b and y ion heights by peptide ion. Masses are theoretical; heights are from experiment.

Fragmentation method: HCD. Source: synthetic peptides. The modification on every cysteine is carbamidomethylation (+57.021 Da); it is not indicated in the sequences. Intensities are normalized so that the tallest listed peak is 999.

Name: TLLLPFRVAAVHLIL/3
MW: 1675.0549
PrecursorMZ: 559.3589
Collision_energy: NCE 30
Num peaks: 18
132.10 33 y1
215.14 999 b2
245.19 74 y2
328.22 360 b3
358.27 15 y3
441.31 28 b4
495.33 106 y4
594.40 14 y5
618.38 464 y11(2+)
659.90 32 b12(2+)
665.43 8 y6
674.93 222 y12(2+)
716.45 9 b13(2+)
731.47 435 y13(2+)
736.47 9 y7
788.01 20 y14(2+)
1181.74 22 b11
1235.76 43 y11

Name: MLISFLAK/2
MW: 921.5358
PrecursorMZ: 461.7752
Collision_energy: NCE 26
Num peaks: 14
147.11 17 y1
218.15 37 y2
245.13 414 b2
331.23 29 y3
339.71 18 y6(2+)
358.22 26 b3
396.25 17 y7(2+)
445.25 4 b4
478.30 41 y4
565.33 315 y5
592.32 3 b5
678.42 999 y6
705.40 2 b6
791.50 273 y7

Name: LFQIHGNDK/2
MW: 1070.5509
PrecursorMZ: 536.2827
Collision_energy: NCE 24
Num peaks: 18
147.11 130 y1
261.16 446 b2
262.14 51 y2
376.18 49 y3
389.22 591 b3
406.21 518 y7(2+)
433.20 504 y4
463.23 18 b8(2+)
479.74 999 y8(2+)
502.30 64 b4
570.26 757 y5
639.36 225 b5
683.35 656 y6
696.38 34 b6
810.43 43 b7
811.41 903 y7
925.45 160 b8
958.47 172 y8

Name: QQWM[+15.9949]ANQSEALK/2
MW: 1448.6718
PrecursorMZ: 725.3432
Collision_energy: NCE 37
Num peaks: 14
147.11 999 y1
257.12 506 b2
260.20 668 y2
331.23 649 y3
443.20 184 b3
460.28 280 y4
547.31 605 y5
590.24 35 b4
597.28 70 y10(2+)
675.37 262 y6
789.41 490 y7
860.45 876 y8
1007.48 245 y9
1193.56 114 y10

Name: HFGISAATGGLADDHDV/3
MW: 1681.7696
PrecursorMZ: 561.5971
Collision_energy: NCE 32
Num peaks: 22
118.09 215 y1
233.11 67 y2
285.13 279 b2
342.16 63 b3
370.17 283 y3
392.68 58 y7(2+)
393.20 104 b8(2+)
450.22 66 b10(2+)
455.24 184 b4
485.20 279 y4
500.22 57 y10(2+)
542.27 221 b5
542.28 221 b12(2+)
600.23 435 y5
613.31 685 b6
671.26 999 y6
684.35 517 b7
785.39 90 b8
841.37 327 y8
898.39 451 y9
899.44 566 b10
999.44 104 y10

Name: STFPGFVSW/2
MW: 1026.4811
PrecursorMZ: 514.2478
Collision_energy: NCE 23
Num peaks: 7
205.10 877 y1
292.13 999 y2
637.30 275 b6
692.34 547 y6
736.37 278 b7
823.40 206 b8
839.41 177 y7

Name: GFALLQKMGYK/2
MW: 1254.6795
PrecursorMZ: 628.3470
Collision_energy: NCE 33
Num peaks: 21
147.11 189 y1
205.10 669 b2
276.13 999 b3
310.18 58 y2
367.20 152 y3
377.70 7 y6(2+)
389.22 230 b4
434.24 122 y7(2+)
490.78 214 y8(2+)
498.24 270 y4
502.30 56 b5
526.30 254 y9(2+)
599.84 48 y10(2+)
626.33 302 y5
754.39 459 y6
867.48 813 y7
889.50 41 b8
946.52 40 b9
980.56 341 y8
1051.60 270 y9
1109.58 23 b10

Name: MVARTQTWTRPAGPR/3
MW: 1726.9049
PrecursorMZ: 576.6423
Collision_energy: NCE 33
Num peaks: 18
175.12 368 y1
231.12 450 b2
249.15 147 y5(2+)
329.19 62 y3
458.25 80 b4
470.76 57 y8(2+)
497.28 999 y5
521.28 140 y9(2+)
585.31 106 y10(2+)
616.32 636 b10(2+)
635.84 476 y11(2+)
687.36 121 b6
728.88 411 b13(2+)
777.40 312 b14(2+)
788.41 254 b7
798.94 54 y14(2+)
974.49 125 b8
1075.54 47 b9

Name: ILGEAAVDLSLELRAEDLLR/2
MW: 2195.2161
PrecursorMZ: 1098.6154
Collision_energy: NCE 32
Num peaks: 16
175.12 278 y1
227.18 44 b2
401.29 579 y3
516.31 122 y4
555.31 33 b6
714.41 999 y12(2+)
716.39 85 y6
769.41 65 b8
771.93 68 y13(2+)
821.46 41 y14(2+)
856.98 37 y15(2+)
892.50 168 y16(2+)
985.58 158 y8
1114.62 37 y9
1480.84 47 b14
1795.94 276 b17

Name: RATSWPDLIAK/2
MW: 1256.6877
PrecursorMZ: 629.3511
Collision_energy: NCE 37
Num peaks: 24
147.11 206 y1
218.15 363 y2
228.15 6 b2
301.66 17 b5(2+)
329.19 9 b3
331.23 64 y3
350.18 12 b6(2+)
407.70 33 b7(2+)
416.23 40 b4
444.32 53 y4
464.24 27 b8(2+)
520.78 3 b9(2+)
556.30 7 b10(2+)
559.34 7 y5
602.30 260 b5
656.40 21 y6
699.36 7 b6
814.38 999 b7
842.48 3 y7
927.47 400 b8
929.51 1 y8
1030.56 2 y9
1040.55 77 b9
1111.59 38 b10

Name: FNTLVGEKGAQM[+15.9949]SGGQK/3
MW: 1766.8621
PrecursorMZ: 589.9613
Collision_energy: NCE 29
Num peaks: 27
147.11 50 y1
262.12 352 b2
275.17 8 y2
332.19 14 y3
363.17 188 b3
389.21 28 y4
476.25 90 y5
476.25 90 b4
504.25 95 y10(2+)
568.77 46 y11(2+)
575.32 15 b5
597.28 813 y12(2+)
623.28 48 y6
646.82 999 y13(2+)
646.82 999 b12(2+)
703.36 412 y14(2+)
751.34 33 y7
753.88 642 y15(2+)
761.38 6 b7
810.90 158 y16(2+)
822.38 27 y8
879.40 165 y9
1007.49 35 y10
1136.54 7 y11
1193.56 34 y12
1292.63 9 y13
1292.63 9 b12